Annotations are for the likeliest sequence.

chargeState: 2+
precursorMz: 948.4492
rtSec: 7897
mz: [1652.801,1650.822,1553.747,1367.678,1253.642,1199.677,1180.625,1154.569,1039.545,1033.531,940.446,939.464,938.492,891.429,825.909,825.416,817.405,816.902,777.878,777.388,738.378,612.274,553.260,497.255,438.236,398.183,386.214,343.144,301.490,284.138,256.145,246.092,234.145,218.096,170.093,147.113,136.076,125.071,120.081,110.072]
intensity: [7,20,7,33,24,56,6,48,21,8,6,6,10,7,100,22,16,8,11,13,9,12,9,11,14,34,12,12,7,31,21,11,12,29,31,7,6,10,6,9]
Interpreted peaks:
- 147.11: y1
- 234.15: y2
- 438.24: y4
- 553.26: y5
- 738.38: y6
- 825.42: y7
- 938.49: y8
- 1039.55: y9
- 1154.57: y10
- 1253.64: y11
- 1367.68: y12
- 1553.75: y13
- 777.39: y13++
- 1650.82: y14
- 825.91: y14++
- 891.43: y15++
- 246.09: b2
- 343.14: b3
- 816.90: y14-H2O++
- 817.41: y14-NH3++
- 218.10: a2
- 256.15: PW-CO internal
- 284.14: PW internal
- 398.18: PWN internal
- 612.27: PWNVD internal
- 120.08: immonium F
Best hit: NMPWNVDTLSK(cam)DGFSK
Assignment confidence: very likely, 90%
Mods: carbamidomethylation on K11 | Formula: C83H126N22O27S | Error: -2.4 ppm | Bond coverage: 14 of 15 | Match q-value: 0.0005 | Stretches of unproven order: G13-F14

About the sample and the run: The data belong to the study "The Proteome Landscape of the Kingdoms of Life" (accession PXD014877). Recorded for this sample: organism: Gallus gallus; fraction: high-pH fraction 7. The proteins were cleaved with trypsin. Which instrument and fragmentation? Q Exactive and HCD.